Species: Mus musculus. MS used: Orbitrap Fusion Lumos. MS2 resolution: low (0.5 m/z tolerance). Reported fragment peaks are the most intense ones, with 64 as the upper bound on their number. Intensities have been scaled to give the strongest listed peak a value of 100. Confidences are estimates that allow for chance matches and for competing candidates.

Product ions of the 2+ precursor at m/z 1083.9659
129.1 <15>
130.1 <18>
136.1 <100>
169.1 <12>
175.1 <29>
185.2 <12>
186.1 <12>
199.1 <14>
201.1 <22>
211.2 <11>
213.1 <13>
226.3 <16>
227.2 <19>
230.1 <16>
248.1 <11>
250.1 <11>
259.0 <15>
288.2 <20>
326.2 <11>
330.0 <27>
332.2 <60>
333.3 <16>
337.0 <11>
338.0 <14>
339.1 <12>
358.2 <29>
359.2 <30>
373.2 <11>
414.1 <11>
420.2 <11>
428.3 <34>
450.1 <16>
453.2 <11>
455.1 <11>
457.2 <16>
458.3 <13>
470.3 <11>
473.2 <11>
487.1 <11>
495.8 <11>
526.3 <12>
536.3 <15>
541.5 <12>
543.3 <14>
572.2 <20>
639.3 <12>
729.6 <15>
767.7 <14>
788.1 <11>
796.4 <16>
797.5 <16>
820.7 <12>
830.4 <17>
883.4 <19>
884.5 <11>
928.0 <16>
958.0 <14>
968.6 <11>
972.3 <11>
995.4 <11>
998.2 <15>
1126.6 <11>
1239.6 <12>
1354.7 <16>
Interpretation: EEPMEVDIQDSPASIS(ph)PSR, 95%
Modifications: phosphorylation on S16; Elemental formula: C86H140N23O38PS; Theoretical neutral mass: 2165.9188 Da; Share of listed intensity explained: 20%; Bonds covered: 7 of 18; From protein: Zinc finger protein 827 (Znf827, Q505G8); Position in protein: 671-689; Observed mass: 2165.917 Da; Residues the ladder does not order: P3-M4, E5-D7, I8-S14, P17-S18
Explained peaks:
| m/z | ion |
|---|---|
| 428.3 | y4-H3PO4 |
| 359.2 | y3 |
| 175.1 | y1 |
| 830.4 | b7 |
| 796.4 | y8-H3PO4 |
| 1354.7 | y13-H3PO4 |
| 259.0 | b2 |
| 639.3 | y5 |
| 1239.6 | y12-H3PO4 |
| 526.3 | y4 |
| 487.1 | b4 |
| 1126.6 | y11-H3PO4 |